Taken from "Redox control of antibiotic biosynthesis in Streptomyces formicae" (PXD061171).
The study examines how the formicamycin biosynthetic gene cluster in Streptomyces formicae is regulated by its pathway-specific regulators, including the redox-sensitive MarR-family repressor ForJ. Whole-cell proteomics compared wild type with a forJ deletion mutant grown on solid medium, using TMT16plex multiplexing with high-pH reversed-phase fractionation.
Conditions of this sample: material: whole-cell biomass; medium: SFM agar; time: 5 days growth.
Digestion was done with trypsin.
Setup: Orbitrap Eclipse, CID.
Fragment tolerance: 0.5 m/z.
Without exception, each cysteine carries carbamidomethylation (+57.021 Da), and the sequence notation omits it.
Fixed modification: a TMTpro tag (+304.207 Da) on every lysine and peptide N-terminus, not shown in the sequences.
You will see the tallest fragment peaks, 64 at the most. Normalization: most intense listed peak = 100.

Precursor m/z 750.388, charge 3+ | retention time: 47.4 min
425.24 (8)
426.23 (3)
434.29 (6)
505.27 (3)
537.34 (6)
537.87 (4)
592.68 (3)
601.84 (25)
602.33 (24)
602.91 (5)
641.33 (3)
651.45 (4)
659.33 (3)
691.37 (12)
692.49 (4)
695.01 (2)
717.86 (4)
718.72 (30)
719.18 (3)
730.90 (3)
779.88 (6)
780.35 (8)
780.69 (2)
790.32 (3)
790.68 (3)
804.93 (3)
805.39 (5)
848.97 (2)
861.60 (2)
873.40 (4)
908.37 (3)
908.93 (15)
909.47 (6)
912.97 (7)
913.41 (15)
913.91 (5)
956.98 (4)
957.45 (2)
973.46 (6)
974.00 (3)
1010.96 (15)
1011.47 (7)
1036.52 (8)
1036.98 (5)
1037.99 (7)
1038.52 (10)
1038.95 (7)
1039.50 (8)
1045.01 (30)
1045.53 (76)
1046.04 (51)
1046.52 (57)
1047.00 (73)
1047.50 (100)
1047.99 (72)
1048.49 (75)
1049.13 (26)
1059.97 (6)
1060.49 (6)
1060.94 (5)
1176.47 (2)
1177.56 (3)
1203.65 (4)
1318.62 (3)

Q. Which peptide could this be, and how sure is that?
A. EAGEVAADEKSESYR
Assignment confidence: 0.99

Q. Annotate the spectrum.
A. {"y3": 425.24, "y5": 641.33, "y7 2+": 601.84, "y8 2+": 659.33, "y9 2+": 695.01, "y11 2+": 779.88, "y14 2+": 908.93, "b1": 434.29, "b2": 505.27, "b4": 691.37, "b5": 790.32, "b6": 861.60, "b8": 1047.50, "b9": 1176.47, "b10 2+": 804.93, "b12 2+": 913.41, "b14 2+": 1038.52, "y3 iso1": 426.23, "b4 iso1": 692.49}

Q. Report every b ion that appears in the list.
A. b1, b2, b4, b5, b6, b8, b9, b10, b12 and b14.

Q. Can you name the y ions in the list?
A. y3, y5, y7, y8, y9, y11 and y14.

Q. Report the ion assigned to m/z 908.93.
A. m/z 908.93 corresponds to y14 2+, i.e. the last 14 residues (AGEVAADEKSESYR), charge 2+.